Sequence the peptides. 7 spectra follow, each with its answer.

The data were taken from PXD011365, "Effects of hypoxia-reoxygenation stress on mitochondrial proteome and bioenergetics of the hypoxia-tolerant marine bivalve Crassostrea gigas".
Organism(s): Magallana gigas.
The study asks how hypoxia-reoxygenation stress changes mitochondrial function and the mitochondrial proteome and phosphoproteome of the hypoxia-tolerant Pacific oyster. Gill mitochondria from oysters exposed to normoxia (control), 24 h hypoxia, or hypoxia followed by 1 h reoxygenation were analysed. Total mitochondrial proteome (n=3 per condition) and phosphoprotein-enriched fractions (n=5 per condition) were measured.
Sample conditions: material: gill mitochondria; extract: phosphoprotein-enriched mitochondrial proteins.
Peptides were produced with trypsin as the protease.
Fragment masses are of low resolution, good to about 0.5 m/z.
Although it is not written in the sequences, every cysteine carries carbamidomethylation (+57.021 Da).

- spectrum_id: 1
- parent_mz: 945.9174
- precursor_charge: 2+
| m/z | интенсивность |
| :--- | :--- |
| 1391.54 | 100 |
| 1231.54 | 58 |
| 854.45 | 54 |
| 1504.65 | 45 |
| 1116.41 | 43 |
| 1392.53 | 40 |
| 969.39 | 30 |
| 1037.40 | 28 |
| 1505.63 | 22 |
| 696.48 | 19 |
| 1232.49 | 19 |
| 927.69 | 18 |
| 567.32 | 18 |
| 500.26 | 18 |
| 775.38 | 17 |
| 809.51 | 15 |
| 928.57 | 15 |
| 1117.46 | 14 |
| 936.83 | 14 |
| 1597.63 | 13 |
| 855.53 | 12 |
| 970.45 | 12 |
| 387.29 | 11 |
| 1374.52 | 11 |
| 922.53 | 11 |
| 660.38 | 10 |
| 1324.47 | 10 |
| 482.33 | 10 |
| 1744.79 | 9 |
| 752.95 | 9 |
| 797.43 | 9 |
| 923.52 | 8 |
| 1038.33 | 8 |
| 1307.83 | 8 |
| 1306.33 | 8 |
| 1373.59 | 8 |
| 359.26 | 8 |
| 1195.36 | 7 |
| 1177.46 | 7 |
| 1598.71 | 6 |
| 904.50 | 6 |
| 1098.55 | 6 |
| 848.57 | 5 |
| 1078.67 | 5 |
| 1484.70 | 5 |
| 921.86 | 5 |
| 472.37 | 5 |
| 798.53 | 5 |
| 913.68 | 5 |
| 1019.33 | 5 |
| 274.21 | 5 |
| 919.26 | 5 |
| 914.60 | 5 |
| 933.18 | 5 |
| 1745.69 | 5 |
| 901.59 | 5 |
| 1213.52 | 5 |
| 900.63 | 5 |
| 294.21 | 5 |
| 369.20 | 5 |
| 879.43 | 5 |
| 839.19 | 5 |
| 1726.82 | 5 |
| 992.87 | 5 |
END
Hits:
#1 TGDILCDFDGTECIFK 99%
Molecular formula: C81H123N19O29S2 | Monoisotopic mass: 1889.8176 Da | Order taken from the database: T1-D3
Assignments: 274.21: b(3) | 294.21: y(2) | 359.26: a(4) | 369.20: b(4)-18 | 387.29: b(4) | 472.37: a(5) | 482.33: b(5)-18 | 500.26: b(5) | 567.32: y(4) | 660.38: b(6) | 696.48: y(5) or y(11)^2+ | 752.95: y(12)^2+ | 775.38: b(7) | 797.43: y(6) | 798.53: y(6) iso1 | 809.51: y(13)^2+ | 854.45: y(7) | 855.53: y(7) iso1 | 904.50: b(8)-18 | 922.53: b(8) | 923.52: b(8) iso1 | 936.83: p-18^2+ | 969.39: y(8) | 970.45: y(8) iso1 | 1019.33: b(9)-18 | 1037.40: b(9) | 1038.33: b(9) iso1 | 1098.55: y(9)-18 | 1116.41: y(9) | 1117.46: y(9) iso1 | 1177.46: b(11)-18 | 1195.36: b(11) | 1213.52: y(10)-18 | 1231.54: y(10) | 1232.49: y(10) iso1 | 1324.47: b(12) | 1373.59: y(11)-18 | 1374.52: y(11)-17 | 1391.54: y(11) | 1392.53: y(11) iso1 | 1484.70: b(13) | 1504.65: y(12) | 1505.63: y(12) iso1 | 1597.63: b(14) | 1598.71: b(14) iso1 | 1726.82: b(15)-18 | 1744.79: b(15) | 1745.69: b(15) iso1

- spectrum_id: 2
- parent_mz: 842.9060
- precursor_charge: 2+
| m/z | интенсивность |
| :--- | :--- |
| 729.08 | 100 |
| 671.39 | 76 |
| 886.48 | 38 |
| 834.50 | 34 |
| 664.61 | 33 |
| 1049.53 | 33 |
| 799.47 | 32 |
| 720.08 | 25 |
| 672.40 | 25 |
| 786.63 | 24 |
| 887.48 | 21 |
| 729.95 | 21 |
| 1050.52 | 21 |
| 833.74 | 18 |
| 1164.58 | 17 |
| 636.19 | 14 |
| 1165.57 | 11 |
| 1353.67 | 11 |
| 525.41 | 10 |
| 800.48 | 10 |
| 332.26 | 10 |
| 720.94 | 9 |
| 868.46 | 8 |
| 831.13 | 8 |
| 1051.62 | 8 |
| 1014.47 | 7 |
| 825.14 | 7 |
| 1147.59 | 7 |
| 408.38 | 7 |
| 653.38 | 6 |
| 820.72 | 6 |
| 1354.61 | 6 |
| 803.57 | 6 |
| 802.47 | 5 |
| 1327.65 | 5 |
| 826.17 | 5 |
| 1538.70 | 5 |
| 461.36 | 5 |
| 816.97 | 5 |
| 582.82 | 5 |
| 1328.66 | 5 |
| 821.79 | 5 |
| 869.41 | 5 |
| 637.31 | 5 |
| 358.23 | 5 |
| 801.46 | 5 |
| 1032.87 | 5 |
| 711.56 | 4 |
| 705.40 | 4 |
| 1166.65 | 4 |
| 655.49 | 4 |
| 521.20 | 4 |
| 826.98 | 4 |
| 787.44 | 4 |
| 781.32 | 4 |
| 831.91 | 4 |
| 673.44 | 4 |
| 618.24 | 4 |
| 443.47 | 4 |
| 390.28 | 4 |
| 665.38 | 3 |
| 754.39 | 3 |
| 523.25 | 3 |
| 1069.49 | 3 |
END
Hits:
#1 LDEYDYSKPLEGQK 99%
Molecular formula: C75H113N17O27 | Monoisotopic mass: 1683.7992 Da | Order taken from the database: P9-L10, G12-Q13
Assignments: 332.26: y(3) | 358.23: b(3) | 461.36: y(4) | 521.20: b(4) | 525.41: y(9)^2+ | 582.82: y(10)^2+ | 618.24: b(5)-18 | 636.19: b(5) | 637.31: b(5) iso1 | 653.38: y(6)-18 | 664.61: y(11)^2+ | 671.39: y(6) | 672.40: y(6) iso1 | 720.08: y(12)-18^2+ | 729.08: y(12)^2+ | 781.32: b(6)-18 | 786.63: y(13)^2+ | 799.47: y(7) | 800.48: y(7) iso1 | 833.74: p-18^2+ | 868.46: y(8)-18 | 886.48: y(8) | 887.48: y(8) iso1 | 1014.47: b(8) | 1049.53: y(9) | 1050.52: y(9) iso1 | 1147.59: y(10)-17 | 1164.58: y(10) | 1165.57: y(10) iso1 | 1327.65: y(11) | 1328.66: y(11) iso1 | 1353.67: b(11) | 1354.61: b(11) iso1 | 1538.70: b(13)

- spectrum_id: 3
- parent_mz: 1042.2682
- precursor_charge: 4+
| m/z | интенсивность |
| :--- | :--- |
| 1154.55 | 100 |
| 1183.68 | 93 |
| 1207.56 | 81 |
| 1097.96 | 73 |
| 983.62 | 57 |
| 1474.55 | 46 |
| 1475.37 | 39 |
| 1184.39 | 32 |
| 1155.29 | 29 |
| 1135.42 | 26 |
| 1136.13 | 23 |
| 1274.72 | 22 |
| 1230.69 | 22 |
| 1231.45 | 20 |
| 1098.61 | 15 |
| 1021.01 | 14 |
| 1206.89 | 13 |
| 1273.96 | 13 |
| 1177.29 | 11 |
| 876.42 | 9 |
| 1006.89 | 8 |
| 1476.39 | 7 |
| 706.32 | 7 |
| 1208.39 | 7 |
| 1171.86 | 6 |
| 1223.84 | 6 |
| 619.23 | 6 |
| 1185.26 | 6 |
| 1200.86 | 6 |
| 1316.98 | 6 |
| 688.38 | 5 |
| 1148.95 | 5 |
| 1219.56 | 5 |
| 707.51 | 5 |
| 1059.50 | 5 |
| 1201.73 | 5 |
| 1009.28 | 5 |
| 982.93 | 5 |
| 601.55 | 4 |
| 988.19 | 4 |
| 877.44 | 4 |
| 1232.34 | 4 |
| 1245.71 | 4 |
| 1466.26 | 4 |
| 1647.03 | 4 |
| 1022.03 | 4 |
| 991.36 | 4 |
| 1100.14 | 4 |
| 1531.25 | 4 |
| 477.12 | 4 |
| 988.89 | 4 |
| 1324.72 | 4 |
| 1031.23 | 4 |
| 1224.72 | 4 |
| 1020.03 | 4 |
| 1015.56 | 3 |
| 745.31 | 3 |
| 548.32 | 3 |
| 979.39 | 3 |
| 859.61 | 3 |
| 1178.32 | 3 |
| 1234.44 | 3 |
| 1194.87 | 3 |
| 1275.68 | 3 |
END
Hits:
#1 AFEEAASGIDDIPFGVTSEADLFKEYEVESDGIVLFKK 90%
Molecular formula: C190H285N41O64 | Monoisotopic mass: 4165.0307 Da | Order taken from the database: A1-E4, G8-I9, P13-T17, S18-K38
Assignments: 477.12: b(4) | 548.32: b(5) | 619.23: b(6) | 688.38: b(7)-18 | 706.32: b(7) | 745.31: b(8)-18 | 876.42: b(9) | 877.44: b(9) iso1 | 983.62: y(26)^3+ | 991.36: b(10) | 1021.01: y(27)^3+ | 1097.96: y(29)^3+ | 1135.42: y(30)^3+ or y(10) | 1154.55: y(31)^3+ | 1177.29: y(32)-18^3+ | 1206.89: y(33)^3+ | 1219.56: b(12) | 1223.84: y(21)^2+ | 1230.69: y(34)^3+ | 1273.96: y(35)^3+ or y(22)^2+ | 1474.55: y(26)^2+

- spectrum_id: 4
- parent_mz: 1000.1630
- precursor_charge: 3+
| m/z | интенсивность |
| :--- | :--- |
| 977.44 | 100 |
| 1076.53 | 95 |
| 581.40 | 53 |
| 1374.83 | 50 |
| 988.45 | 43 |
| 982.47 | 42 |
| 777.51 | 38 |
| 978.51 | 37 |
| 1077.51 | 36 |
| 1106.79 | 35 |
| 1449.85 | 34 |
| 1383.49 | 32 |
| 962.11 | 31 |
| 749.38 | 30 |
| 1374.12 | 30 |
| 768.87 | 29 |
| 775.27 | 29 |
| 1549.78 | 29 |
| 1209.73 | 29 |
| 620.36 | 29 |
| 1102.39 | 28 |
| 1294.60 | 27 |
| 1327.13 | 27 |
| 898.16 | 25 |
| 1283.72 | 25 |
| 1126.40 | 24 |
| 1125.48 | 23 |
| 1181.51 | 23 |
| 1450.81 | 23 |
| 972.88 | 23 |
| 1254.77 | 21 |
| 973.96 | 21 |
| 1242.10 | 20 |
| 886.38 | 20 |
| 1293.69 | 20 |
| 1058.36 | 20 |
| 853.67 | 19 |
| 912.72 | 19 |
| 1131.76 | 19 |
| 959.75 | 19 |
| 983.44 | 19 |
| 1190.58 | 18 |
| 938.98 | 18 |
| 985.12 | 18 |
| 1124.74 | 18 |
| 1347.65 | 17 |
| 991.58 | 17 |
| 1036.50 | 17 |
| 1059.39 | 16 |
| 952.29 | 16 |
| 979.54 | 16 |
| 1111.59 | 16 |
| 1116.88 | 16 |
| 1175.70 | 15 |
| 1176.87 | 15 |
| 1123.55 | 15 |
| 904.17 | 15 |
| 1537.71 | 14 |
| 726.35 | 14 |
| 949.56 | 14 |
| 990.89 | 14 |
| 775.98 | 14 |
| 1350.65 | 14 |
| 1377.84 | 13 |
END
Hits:
#1 LLGPAEPVGDSSGLGVSDGDVVDLEEGSISK 90%
Molecular formula: C127H208N32O51 | Monoisotopic mass: 2997.4666 Da | Protein's organism: Magallana gigas | Order taken from the database: L1-E6, P7-V8, G9-D10, G13-L14, G19-D20, D23-L24, G27-S28, S30-K31
Assignments: 581.40: b(6) | 620.36: y(6) | 749.38: y(7) | 768.87: b(17)^2+ | 775.27: y(15)^2+ | 777.51: b(8) | 853.67: y(17)^2+ | 912.72: b(20)^2+ | 949.56: b(10) | 962.11: b(21)^2+ | 977.44: y(9) | 978.51: y(9) iso1 | 982.47: y(20)^2+ | 1036.50: b(11) | 1076.53: y(10) | 1077.51: y(10) iso1 | 1111.59: y(23)^2+ | 1123.55: b(12) | 1175.70: y(11) | 1190.58: b(25)^2+ | 1209.73: y(25)^2+ | 1254.77: b(26)^2+ | 1293.69: b(14) | 1327.13: b(28)^2+ | 1347.65: y(13) | 1350.65: b(15) | 1383.49: b(29)^2+ | 1449.85: b(16) | 1450.81: b(16) iso1 | 1549.78: y(15)

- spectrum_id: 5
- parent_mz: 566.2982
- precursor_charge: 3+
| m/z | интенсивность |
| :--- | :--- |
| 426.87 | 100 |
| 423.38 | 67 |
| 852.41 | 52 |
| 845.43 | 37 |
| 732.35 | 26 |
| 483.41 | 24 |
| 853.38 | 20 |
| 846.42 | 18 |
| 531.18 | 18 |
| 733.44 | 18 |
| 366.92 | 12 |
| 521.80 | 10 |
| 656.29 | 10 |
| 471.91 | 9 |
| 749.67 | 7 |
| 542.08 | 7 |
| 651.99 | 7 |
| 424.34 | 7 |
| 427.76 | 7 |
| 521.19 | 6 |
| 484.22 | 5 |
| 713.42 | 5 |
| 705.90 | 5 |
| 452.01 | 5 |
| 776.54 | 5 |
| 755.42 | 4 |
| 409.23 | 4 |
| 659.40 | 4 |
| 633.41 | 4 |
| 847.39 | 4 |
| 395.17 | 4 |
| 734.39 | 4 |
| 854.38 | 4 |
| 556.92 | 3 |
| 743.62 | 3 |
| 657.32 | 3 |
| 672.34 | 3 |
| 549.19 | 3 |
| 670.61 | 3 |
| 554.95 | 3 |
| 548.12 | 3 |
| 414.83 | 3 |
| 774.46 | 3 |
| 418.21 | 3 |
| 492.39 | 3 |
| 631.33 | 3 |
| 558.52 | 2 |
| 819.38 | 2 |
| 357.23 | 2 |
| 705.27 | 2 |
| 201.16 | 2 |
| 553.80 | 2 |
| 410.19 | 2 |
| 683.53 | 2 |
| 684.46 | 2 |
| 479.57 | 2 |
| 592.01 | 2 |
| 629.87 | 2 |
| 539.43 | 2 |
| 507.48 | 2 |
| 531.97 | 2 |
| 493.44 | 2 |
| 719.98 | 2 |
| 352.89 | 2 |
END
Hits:
#1 SRPEYVLPVNFYGR 99%
Molecular formula: C79H117N21O21 | Monoisotopic mass: 1695.8733 Da | Order taken from the database: S1-V6, N10-F11, Y12-R14
Assignments: 366.92: b(6)^2+ | 395.17: y(3) | 423.38: b(7)^2+ | 426.87: y(7)^2+ | 471.91: b(8)^2+ | 483.41: y(8)^2+ | 656.29: y(5) | 657.32: y(5) iso1 | 732.35: b(6) | 755.42: y(6) | 845.43: b(7) | 846.42: b(7) iso1 | 852.41: y(7) | 853.38: y(7) iso1

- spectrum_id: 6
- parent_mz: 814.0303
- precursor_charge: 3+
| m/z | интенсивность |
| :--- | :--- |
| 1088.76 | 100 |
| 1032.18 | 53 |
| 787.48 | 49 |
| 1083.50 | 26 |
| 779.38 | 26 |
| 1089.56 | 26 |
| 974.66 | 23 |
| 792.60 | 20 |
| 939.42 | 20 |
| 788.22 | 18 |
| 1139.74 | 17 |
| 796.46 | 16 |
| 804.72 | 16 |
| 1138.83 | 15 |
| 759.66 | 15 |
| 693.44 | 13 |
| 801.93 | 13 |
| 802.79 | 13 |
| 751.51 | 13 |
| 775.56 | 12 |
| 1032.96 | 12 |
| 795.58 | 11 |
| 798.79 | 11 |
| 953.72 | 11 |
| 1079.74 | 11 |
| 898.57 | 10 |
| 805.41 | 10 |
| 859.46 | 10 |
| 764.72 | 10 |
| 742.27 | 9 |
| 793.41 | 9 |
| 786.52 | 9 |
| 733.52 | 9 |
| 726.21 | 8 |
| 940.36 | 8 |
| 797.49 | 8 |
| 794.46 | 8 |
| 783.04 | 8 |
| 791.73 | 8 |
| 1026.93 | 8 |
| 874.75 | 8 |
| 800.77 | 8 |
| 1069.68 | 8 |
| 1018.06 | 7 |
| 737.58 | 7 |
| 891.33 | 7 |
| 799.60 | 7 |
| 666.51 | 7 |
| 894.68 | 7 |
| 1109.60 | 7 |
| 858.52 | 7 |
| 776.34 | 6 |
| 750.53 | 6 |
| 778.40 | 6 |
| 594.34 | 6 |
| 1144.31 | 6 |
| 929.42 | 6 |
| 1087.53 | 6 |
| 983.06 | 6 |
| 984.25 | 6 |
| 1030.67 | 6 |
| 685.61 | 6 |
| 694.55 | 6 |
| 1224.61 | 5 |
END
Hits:
#1 YTIDCTHPVEDGIMDVGNFEK 99%
Molecular formula: C105H158N26O37S2 | Monoisotopic mass: 2439.0723 Da | Order taken from the database: Y1-T2, T6-H7, P8-V9, G12-I13, M14-D15, G17-K21
Assignments: 594.34: y(5) | 666.51: b(11)^2+ | 693.44: y(6) | 694.55: y(6) iso1 | 751.51: b(13)^2+ | 775.56: y(14)^2+ | 891.33: b(7) | 894.68: y(16)^2+ | 939.42: y(8) | 940.36: y(8) iso1 | 974.66: y(17)^2+ | 1032.18: y(18)^2+ | 1087.53: b(9) | 1088.76: y(19)^2+ | 1109.60: y(10) | 1224.61: y(11)

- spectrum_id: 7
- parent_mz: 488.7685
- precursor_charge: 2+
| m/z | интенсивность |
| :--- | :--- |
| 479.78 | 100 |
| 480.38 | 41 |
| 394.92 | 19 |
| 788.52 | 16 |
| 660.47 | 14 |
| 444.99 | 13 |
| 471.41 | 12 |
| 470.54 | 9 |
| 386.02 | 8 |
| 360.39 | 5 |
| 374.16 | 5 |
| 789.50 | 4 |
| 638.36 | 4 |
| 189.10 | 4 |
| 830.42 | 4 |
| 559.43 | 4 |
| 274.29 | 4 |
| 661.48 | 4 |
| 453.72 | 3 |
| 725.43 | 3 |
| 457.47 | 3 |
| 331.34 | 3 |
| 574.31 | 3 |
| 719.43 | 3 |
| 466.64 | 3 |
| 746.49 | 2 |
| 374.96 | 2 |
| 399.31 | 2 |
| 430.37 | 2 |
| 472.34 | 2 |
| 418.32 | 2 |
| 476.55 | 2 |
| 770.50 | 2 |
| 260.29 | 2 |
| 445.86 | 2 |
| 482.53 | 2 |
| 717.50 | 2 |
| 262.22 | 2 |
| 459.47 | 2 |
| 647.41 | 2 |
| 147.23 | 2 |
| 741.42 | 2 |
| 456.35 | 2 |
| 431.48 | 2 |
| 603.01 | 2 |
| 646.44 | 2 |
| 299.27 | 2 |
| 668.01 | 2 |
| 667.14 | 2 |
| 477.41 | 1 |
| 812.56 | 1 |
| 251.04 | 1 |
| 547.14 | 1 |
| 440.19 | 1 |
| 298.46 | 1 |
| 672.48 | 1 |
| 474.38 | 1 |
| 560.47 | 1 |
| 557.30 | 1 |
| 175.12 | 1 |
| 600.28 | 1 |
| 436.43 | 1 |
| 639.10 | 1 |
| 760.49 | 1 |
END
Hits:
#1 STQTEVALK 99%
Molecular formula: C41H73N11O16 | Monoisotopic mass: 975.5237 Da | Order taken from the database: S1-T2, A7-L8
Assignments: 189.10: b(2) | 331.34: y(3) | 394.92: y(7)^2+ | 418.32: b(4) | 430.37: y(4) | 479.78: p-18^2+ | 559.43: y(5) | 560.47: y(5) iso1 | 660.47: y(6) | 661.48: y(6) iso1 | 770.50: y(7)-18 | 788.52: y(7) | 789.50: y(7) iso1 | 830.42: b(8)